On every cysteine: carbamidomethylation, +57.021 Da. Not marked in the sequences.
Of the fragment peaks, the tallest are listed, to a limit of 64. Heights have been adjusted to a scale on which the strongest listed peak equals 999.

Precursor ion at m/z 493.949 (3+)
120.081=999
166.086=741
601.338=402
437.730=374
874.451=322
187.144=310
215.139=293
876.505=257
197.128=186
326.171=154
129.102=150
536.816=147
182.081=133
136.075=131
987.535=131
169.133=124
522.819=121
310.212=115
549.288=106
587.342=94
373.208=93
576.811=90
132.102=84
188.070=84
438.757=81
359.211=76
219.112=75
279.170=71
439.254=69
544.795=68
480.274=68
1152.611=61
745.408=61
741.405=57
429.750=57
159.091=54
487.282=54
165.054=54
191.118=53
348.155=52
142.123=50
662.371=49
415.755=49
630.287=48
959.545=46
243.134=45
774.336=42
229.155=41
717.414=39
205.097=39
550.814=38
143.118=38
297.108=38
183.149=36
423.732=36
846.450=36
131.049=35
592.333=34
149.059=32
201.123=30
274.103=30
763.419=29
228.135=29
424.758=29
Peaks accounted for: imm. F = 120.08, y1 = 166.09, a2 = 187.14, b2-H2O = 197.13, b2 = 215.14, int EI = 243.13, y2 = 279.17, b3-H2O = 310.21, int PVE = 326.17, b8-H2O++ = 429.75, b8++ = 438.76, int PVEI = 439.25, b9++ = 487.28, b10++ = 536.82, int PGRTH = 549.29, y10++ = 576.81, b11-H2O++ = 592.33, b11++ = 601.34, b8 = 876.51, y10 = 1152.61
Candidate: LTIPGRTHPVEIF (very high, 99%)
Molecular formula: C69H110N18O18
Calculated monoisotopic mass: 1478.8245 Da
Intensity explained: 56%
Bond coverage: 7 of 12
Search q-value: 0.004
Source protein: ATP-dependent RNA helicase DHX15 (DHX15, O43143)
Species: Homo sapiens
Observed mass: 1478.825 Da
Residues whose order the peaks leave open: L1-T2, P4-H8

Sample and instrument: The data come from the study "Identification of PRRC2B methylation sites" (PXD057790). The sample is from Homo sapiens. Anti-HA immunoprecipitation from HEK 293T cells; S-trap digestion with chymotrypsin, reduction and alkylation, Oasis HLB cleanup; nanoAcquity nanoLC on Q Exactive Plus, DDA Top10; Proteome Discoverer search for arginine methylation. The sample: strain: HEK 293T; extract: chymotrypsin digest. Proteins were subjected to digestion with chymotrypsin. Fragmentation method: HCD.